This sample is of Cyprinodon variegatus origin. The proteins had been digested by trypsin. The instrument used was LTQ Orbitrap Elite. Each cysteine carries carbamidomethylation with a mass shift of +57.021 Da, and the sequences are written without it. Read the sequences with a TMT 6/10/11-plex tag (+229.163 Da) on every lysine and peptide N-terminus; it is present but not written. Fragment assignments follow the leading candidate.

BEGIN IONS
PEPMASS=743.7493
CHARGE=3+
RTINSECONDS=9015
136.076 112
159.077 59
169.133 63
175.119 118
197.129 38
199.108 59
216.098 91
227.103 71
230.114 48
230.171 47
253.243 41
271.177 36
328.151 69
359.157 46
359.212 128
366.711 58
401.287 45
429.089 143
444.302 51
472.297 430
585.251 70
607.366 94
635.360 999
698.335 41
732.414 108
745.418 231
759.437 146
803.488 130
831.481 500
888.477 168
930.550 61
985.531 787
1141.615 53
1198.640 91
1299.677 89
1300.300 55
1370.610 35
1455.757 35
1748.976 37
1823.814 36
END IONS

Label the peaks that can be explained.
  175.119 y1 +R
  401.287 y3 +LL
  759.437 y6 +TQE
  888.477 y7 +E
  985.531 y8 +P
  1141.615 y10 +GV
  1198.640 y11 +G
  359.212 b1 +E
  472.297 b2 +L
  635.360 b3 +Y
  732.414 b4 +P
  831.481 b5 +V
  930.550 b6 +V
  271.177 y2-NH3
  444.302 a2
  607.366 a3
  803.488 a5
  159.077 TG internal
  169.133 PV-CO internal
  197.129 PV internal
  199.108 PE-CO internal
  216.098 TGG internal
  227.103 PE internal
  230.114 TQ internal
  328.151 PET internal
  359.157 ETQ internal
  585.251 PETQE internal
  698.335 PETQEL internal
  136.076 imm(Y)
  230.171 tag ion

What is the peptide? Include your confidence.
ELYPVVTGGVPETQELLR (confident)

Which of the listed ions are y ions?
y1, y3, y6, y7, y8, y10 and y11.

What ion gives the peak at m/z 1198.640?
At m/z 1198.640: y11, corresponding to the last 11 residues (GGVPETQELLR), charge 1+.